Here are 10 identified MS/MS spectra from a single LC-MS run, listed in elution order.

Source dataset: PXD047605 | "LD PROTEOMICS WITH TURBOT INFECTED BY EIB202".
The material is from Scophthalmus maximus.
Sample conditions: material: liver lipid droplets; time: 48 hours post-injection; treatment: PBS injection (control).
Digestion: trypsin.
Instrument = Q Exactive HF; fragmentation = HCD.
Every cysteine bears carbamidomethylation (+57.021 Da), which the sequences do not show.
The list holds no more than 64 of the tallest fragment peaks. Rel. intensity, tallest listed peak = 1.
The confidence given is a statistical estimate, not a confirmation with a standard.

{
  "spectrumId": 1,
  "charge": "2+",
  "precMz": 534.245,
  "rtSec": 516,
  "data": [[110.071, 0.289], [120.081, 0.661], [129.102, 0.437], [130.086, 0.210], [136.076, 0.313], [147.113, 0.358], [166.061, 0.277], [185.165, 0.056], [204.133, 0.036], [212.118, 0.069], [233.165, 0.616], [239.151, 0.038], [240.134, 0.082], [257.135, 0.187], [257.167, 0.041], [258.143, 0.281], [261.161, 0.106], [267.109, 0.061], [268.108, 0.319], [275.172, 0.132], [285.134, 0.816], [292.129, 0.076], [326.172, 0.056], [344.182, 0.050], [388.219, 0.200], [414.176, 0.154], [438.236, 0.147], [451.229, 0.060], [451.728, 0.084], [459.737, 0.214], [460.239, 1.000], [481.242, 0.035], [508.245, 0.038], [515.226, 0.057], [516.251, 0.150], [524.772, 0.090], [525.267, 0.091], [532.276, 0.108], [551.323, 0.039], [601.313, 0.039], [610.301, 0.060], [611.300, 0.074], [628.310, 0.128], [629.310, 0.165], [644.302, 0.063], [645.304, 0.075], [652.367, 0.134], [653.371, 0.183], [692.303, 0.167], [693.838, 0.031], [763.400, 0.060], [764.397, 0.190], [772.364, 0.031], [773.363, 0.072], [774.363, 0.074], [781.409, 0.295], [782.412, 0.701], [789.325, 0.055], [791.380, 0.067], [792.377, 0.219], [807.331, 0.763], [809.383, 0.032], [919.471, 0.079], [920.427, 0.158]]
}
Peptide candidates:
1) FIDCGSPSGK	secure
Share of listed intensity explained: 31%; Backbone bonds with an ion: 6 of 9; Measured neutral mass: 1066.475 Da
Fragment annotation: 147.113 y(1)+, 204.133 y(2)+, 388.219 y(4)+, 532.276 y(6)+, 692.303 y(7)+, 807.331 y(8)+, 261.161 b(2)+, 129.102 y(1)-H2O+, 130.086 y(1)-NH3+, 789.325 y(8)-H2O+, 233.165 a(2)+, 120.081 imm(F)

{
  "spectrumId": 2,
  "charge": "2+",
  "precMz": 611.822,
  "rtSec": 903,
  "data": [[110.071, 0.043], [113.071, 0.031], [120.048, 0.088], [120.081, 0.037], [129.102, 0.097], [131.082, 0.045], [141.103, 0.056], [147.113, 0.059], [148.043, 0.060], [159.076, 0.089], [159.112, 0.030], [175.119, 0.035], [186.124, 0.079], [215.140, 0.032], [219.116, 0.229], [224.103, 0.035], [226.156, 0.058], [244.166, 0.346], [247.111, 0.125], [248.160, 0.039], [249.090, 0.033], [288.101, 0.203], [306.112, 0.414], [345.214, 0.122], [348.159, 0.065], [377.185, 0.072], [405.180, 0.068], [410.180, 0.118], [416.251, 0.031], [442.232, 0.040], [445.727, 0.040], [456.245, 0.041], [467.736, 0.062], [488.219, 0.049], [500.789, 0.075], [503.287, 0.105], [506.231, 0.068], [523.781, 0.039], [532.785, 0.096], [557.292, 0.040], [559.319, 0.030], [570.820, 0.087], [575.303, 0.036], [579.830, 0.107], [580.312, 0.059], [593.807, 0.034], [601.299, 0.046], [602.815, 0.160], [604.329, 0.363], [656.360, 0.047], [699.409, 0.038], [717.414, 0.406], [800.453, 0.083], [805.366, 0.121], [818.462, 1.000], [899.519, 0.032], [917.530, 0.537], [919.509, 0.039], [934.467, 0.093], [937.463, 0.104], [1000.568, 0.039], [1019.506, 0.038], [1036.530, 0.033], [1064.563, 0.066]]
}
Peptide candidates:
1) GTM[+15.9949]VTITSATPK	secure
Share of listed intensity explained: 77%; Backbone bonds with an ion: 10 of 11; Measured neutral mass: 1221.629 Da
Fragment annotation: 147.113 y(1)+, 244.166 y(2)+, 345.214 y(3)+, 416.251 y(4)+, 503.287 y(5)+, 604.329 y(6)+, 717.414 y(7)+, 818.462 y(8)+, 917.530 y(9)+, 1064.563 y(10)+, 532.785 y(10)++, 159.076 b(2)+, 306.112 b(3)+, 405.180 b(4)+, 506.231 b(5)+, 129.102 y(1)-H2O+, 226.156 y(2)-H2O+, 699.409 y(7)-H2O+, 800.453 y(8)-H2O+, 899.519 y(9)-H2O+, 1000.568 y(10)-CH4SO+, 500.789 y(10)-CH4SO++, 523.781 y(10)-H2O++, 288.101 b(3)-H2O+, 442.232 b(5)-CH4SO+, 488.219 b(5)-H2O+, 601.299 b(6)-H2O+, 656.360 b(7)-CH4SO+, 131.082 a(2)+, 377.185 a(4)+, 602.815 precursor-H2O++, 215.140 TI internal, 219.116 M[+15.9949]V-CO internal, 247.111 M[+15.9949]V internal, 249.090 TM[+15.9949] internal, 348.159 TM[+15.9949]V internal

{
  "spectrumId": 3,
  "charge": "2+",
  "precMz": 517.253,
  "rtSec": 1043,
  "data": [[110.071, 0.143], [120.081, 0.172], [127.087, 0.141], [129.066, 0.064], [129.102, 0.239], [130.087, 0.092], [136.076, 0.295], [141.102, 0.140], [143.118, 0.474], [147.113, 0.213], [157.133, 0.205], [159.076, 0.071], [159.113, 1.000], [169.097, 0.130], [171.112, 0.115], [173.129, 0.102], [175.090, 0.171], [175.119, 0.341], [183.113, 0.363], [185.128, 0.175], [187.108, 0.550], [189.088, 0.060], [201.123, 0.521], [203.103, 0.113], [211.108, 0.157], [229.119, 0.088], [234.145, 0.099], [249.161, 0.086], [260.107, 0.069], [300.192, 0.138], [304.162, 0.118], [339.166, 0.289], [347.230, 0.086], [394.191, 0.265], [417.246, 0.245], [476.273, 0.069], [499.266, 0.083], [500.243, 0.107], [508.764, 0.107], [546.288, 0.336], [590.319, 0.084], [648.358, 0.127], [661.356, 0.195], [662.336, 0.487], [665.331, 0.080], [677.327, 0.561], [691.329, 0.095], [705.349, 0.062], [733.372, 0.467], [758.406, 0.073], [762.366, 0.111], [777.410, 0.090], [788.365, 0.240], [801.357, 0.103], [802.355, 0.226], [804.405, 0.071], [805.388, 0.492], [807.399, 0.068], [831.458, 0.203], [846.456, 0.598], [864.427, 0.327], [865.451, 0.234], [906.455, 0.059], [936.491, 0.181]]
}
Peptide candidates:
1) EVQMELER	secure
Share of listed intensity explained: 27%; Backbone bonds with an ion: 6 of 7; Measured neutral mass: 1032.491 Da
Fragment annotation: 175.119 y(1)+, 304.162 y(2)+, 417.246 y(3)+, 546.288 y(4)+, 677.327 y(5)+, 339.166 y(5)++, 805.388 y(6)+, 229.119 b(2)+, 788.365 y(6)-NH3+, 394.191 y(6)-H2O++, 211.108 b(2)-H2O+, 201.123 a(2)+

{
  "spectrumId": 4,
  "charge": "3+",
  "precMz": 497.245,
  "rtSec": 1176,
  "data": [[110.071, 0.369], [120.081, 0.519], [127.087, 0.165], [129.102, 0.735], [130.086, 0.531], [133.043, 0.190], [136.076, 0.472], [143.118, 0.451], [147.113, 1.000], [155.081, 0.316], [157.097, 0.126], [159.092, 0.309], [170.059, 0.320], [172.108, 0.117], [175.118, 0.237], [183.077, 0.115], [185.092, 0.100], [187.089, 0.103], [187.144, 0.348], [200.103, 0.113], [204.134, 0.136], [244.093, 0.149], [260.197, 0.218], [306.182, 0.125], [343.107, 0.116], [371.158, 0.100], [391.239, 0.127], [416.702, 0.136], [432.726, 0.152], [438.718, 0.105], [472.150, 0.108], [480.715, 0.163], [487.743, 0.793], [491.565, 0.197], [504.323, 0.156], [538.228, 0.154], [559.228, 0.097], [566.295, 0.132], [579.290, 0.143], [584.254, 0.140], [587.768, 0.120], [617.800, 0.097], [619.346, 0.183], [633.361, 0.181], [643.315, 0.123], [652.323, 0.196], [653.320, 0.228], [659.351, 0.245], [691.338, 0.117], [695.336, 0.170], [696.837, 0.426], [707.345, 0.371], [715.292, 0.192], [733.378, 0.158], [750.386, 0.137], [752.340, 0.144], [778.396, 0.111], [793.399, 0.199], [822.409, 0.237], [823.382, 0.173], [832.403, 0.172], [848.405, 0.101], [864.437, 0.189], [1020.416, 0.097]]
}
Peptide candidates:
1) PSADEENKMDLLK	probable
2) WEQTLHEVYER	outside chance
Share of listed intensity explained: 30%; Backbone bonds with an ion: 8 of 12; Measured neutral mass: 1488.713 Da
Fragment annotation for the first candidate: 147.113 y(1)+, 260.197 y(2)+, 187.144 y(3)++, 619.346 y(5)+, 617.800 y(10)++, 653.320 y(11)++, 696.837 y(12)++, 185.092 b(2)+, 371.158 b(4)+, 559.228 b(10)++, 129.102 y(1)-H2O+, 130.086 y(1)-NH3+, 157.097 a(2)+, 491.565 precursor-NH3+++
Further peaks fit a co-eluting peptide: QACELMIK (2+), giving 200.103 b(2)+, 391.239 y(3)+, 504.323 y(4)+, 633.361 y(5)+, 793.399 y(6)+, 864.437 y(7)+

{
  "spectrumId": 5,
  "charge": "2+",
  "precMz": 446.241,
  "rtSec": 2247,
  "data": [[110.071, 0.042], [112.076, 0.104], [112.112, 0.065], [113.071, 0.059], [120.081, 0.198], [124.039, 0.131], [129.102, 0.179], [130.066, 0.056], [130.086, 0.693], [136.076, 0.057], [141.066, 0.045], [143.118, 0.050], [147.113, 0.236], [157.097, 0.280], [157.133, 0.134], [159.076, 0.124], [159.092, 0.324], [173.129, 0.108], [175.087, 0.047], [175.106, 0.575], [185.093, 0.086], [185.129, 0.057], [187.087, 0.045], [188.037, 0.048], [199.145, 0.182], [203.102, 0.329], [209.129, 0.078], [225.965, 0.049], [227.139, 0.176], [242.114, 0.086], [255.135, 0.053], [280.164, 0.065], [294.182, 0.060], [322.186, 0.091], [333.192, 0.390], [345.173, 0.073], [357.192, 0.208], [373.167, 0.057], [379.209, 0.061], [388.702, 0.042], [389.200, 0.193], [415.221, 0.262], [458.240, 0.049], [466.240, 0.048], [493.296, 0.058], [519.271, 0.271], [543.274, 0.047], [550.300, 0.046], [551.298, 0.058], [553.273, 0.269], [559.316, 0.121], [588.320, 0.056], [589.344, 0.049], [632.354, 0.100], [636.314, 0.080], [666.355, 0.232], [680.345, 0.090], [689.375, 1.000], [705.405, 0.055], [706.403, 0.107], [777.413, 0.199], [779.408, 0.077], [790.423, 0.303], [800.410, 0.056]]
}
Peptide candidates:
1) TTGLWWK	secure
Share of listed intensity explained: 54%; Backbone bonds with an ion: 6 of 6; Measured neutral mass: 890.467 Da
Fragment annotation: 147.113 y(1)+, 333.192 y(2)+, 519.271 y(3)+, 632.354 y(4)+, 689.375 y(5)+, 790.423 y(6)+, 203.102 b(2)+, 129.102 y(1)-H2O+, 130.086 y(1)-NH3+, 185.093 b(2)-H2O+, 242.114 b(3)-H2O+, 175.106 a(2)+, 141.066 TG-H2O internal, 159.076 TG internal, 345.173 WW-CO internal, 357.192 GLW internal, 373.167 WW internal, 458.240 TGLW internal, 543.274 GLWW internal, 159.092 imm(W)

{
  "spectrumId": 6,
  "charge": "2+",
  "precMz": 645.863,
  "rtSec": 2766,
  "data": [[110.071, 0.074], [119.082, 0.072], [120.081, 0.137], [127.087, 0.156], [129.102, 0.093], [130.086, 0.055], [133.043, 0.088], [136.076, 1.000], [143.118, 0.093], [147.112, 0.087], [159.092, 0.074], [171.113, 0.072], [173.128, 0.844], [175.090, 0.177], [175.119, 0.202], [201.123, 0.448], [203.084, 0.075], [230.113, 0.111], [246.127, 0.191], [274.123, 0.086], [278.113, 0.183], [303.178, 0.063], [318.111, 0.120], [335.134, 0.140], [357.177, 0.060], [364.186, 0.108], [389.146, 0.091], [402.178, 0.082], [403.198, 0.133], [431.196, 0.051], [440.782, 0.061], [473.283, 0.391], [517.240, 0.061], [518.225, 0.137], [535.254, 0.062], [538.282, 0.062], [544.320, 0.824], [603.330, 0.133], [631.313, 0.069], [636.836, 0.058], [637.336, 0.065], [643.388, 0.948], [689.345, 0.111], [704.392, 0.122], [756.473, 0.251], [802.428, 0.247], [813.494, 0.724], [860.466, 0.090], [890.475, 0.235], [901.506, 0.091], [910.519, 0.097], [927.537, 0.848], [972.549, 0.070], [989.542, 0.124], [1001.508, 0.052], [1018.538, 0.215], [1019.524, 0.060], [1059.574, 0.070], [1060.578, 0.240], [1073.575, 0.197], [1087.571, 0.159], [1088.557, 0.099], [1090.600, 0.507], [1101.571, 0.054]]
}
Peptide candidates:
1) SLYNGLVAGLQR	secure
Share of listed intensity explained: 64%; Backbone bonds with an ion: 9 of 11; Measured neutral mass: 1289.711 Da
Fragment annotation: 175.119 y(1)+, 303.178 y(2)+, 473.283 y(4)+, 544.320 y(5)+, 643.388 y(6)+, 756.473 y(7)+, 813.494 y(8)+, 927.537 y(9)+, 1090.600 y(10)+, 201.123 b(2)+, 364.186 b(3)+, 535.254 b(5)+, 1073.575 y(10)-NH3+, 517.240 b(5)-H2O+, 518.225 b(5)-NH3+, 631.313 b(6)-NH3+, 173.128 a(2)+, 143.118 GL-CO internal, 171.113 GL internal, 278.113 YN internal, 335.134 YNG internal, 136.076 imm(Y)
Further peaks fit a co-eluting peptide: AMDAVLDQLADK (2+), giving 147.112 y(1)+, 203.084 b(2)+, 318.111 b(3)+, 389.146 b(4)+, 689.345 y(6)+, 802.428 y(7)+

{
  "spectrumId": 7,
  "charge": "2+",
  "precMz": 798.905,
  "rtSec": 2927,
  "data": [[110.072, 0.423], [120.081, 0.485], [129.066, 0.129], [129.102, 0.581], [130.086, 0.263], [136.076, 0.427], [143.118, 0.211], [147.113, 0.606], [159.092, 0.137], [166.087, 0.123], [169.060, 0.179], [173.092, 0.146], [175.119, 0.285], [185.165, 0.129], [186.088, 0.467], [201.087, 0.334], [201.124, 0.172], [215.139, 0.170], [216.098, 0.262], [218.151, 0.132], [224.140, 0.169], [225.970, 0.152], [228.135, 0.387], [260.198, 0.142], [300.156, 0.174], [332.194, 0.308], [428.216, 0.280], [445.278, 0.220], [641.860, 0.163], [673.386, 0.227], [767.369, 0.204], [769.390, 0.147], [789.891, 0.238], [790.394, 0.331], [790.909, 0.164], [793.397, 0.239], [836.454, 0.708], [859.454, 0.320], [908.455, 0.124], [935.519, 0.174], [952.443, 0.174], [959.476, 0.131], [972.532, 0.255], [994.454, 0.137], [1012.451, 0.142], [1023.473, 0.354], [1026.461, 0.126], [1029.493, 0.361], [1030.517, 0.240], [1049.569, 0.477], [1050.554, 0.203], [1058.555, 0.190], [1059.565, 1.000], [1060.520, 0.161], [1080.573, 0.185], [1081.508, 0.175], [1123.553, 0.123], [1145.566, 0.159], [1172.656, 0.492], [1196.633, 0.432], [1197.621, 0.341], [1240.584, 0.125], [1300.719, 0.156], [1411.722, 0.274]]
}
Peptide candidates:
1) GQSQFNVYEVINAK	secure
Share of listed intensity explained: 38%; Backbone bonds with an ion: 10 of 13; Measured neutral mass: 1595.795 Da
Fragment annotation: 147.113 y(1)+, 218.151 y(2)+, 332.194 y(3)+, 445.278 y(4)+, 673.386 y(6)+, 836.454 y(7)+, 935.519 y(8)+, 1049.569 y(9)+, 1196.633 y(10)+, 1411.722 y(12)+, 186.088 b(2)+, 129.102 y(1)-H2O+, 130.086 y(1)-NH3+, 201.124 y(2)-NH3+, 169.060 b(2)-NH3+, 790.394 precursor-NH3++, 120.081 imm(F), 136.076 imm(Y)

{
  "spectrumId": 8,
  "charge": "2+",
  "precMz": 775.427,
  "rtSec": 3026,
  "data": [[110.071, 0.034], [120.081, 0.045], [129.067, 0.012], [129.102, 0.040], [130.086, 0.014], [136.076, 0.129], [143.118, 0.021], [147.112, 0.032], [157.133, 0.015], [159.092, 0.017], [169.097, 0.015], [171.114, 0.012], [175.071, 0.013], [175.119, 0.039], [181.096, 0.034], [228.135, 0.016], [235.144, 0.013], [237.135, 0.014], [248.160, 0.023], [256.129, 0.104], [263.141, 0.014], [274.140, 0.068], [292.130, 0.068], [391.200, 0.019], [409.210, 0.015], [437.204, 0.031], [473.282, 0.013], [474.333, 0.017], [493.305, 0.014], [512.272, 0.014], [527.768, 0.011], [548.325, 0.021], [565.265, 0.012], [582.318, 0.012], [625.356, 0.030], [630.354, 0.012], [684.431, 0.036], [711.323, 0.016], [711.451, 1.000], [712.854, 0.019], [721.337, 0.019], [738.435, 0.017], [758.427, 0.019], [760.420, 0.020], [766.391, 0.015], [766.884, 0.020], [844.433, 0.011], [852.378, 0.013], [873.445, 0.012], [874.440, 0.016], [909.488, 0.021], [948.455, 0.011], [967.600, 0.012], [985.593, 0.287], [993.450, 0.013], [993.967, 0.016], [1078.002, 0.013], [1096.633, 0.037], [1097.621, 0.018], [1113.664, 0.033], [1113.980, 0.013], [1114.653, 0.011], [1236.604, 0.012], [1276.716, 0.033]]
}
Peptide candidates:
1) SSVYQPTELALITK	secure
Share of listed intensity explained: 36%; Backbone bonds with an ion: 7 of 13; Measured neutral mass: 1548.839 Da
Fragment annotation: 147.112 y(1)+, 248.160 y(2)+, 474.333 y(4)+, 985.593 y(9)+, 493.305 y(9)++, 1113.664 y(10)+, 1276.716 y(11)+, 175.071 b(2)+, 274.140 b(3)+, 437.204 b(4)+, 565.265 b(5)+, 129.102 y(1)-H2O+, 130.086 y(1)-NH3+, 967.600 y(9)-H2O+, 1096.633 y(10)-NH3+, 548.325 y(10)-H2O++, 630.354 y(11)-NH3++, 256.129 b(3)-H2O+, 409.210 a(4)+, 391.200 VYQ internal, 512.272 PTELA internal, 625.356 PTELAL internal, 136.076 imm(Y)

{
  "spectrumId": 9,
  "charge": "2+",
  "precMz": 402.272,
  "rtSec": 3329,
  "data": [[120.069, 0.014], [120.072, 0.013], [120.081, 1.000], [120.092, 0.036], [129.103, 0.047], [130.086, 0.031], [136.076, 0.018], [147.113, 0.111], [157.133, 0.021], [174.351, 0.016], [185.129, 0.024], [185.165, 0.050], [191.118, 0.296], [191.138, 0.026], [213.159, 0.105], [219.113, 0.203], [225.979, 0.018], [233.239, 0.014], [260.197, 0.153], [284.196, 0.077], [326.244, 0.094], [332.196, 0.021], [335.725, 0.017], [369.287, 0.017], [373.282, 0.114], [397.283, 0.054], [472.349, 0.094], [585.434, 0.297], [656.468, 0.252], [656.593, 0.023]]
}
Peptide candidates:
1) FALVILK	secure
Share of listed intensity explained: 94%; Backbone bonds with an ion: 6 of 6; Measured neutral mass: 802.529 Da
Fragment annotation: 147.113 y(1)+, 260.197 y(2)+, 373.282 y(3)+, 472.349 y(4)+, 585.434 y(5)+, 656.468 y(6)+, 219.113 b(2)+, 332.196 b(3)+, 129.103 y(1)-H2O+, 130.086 y(1)-NH3+, 191.118 a(2)+, 157.133 AL-CO internal, 185.129 AL internal, 185.165 LV-CO internal, 213.159 LV internal, 284.196 ALV internal, 326.244 LVI internal, 397.283 ALVI internal, 120.081 imm(F)

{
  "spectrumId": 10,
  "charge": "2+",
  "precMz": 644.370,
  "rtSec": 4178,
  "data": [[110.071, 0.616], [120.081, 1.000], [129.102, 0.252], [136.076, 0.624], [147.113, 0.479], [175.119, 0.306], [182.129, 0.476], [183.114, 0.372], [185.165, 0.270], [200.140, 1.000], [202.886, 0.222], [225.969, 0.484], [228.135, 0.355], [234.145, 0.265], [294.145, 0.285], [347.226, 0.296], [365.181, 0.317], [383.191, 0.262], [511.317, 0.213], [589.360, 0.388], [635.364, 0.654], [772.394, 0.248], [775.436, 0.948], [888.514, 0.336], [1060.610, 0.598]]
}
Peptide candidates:
1) QVTALWEILSK	secure
Share of listed intensity explained: 52%; Backbone bonds with an ion: 7 of 10; Measured neutral mass: 1286.725 Da
Fragment annotation: 147.113 y(1)+, 234.145 y(2)+, 347.226 y(3)+, 589.360 y(5)+, 775.436 y(6)+, 888.514 y(7)+, 1060.610 y(9)+, 228.135 b(2)+, 129.102 y(1)-H2O+, 383.191 b(4)-NH3+, 200.140 a(2)+, 635.364 precursor-H2O++